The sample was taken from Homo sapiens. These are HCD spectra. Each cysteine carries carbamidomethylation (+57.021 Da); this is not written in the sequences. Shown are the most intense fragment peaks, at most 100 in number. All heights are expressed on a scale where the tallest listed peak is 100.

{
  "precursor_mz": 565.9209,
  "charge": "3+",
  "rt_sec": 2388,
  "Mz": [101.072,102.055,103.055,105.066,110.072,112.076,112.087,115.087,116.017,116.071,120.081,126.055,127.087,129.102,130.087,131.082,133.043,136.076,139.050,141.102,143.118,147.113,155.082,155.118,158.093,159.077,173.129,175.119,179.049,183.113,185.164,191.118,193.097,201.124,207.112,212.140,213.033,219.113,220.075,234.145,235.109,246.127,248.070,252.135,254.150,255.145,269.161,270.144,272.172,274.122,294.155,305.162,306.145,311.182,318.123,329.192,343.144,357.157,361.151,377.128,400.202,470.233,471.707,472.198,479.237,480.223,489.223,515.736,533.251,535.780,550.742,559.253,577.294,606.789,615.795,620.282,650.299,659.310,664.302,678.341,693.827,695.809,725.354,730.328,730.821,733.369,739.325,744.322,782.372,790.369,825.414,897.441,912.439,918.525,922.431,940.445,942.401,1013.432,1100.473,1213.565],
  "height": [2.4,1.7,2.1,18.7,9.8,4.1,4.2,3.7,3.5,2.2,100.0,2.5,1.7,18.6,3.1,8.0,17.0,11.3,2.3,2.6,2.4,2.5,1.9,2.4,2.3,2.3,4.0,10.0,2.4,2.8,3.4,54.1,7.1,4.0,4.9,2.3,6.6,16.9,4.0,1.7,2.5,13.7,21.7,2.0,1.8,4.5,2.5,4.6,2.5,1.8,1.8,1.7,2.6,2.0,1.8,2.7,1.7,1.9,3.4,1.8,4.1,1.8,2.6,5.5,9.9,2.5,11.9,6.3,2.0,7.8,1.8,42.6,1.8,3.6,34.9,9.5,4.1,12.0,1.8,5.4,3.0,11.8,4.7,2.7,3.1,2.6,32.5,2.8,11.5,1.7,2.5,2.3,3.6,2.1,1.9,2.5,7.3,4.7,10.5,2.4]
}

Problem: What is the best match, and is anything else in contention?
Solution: AFSCISACGPRPGRC
Chance of being right: 0.99
Alternatives: -

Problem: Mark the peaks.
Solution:
imm(R-NH3) 112.087
imm(F) 120.081
GP-CO internal 127.087
SA-CO internal 131.082
imm(C(cam)) 133.043
GP internal 155.082
SA internal 159.077
IS-CO internal 173.129
y1 179.049
IS-H2O internal 183.113
a2 191.118
IS internal 201.124
FS-CO internal 207.112
b2 219.113
SC-CO internal 220.075
FS internal 235.109
CI-CO internal 246.127
SC internal 248.070
CI internal 274.122
b3 306.145
GPR internal 311.182
y2-NH3 318.123
SCI-H2O internal 343.144
SCI internal 361.151
y7++ 400.202
y8-NH3++ 471.707
y4-NH3 472.198
y8++ 480.223
y4 489.223
y9++ 515.736
y10-NH3++ 550.742
y10++ 559.253
y11-H2O++ 606.789
y11++ 615.795
y12++ 695.809
y6-NH3 725.354
y13-H2O++ 730.328
y13++ 739.325
y7-NH3 782.372
y8-NH3 942.401
y9-NH3 1013.432
y10-NH3 1100.473
y11-NH3 1213.565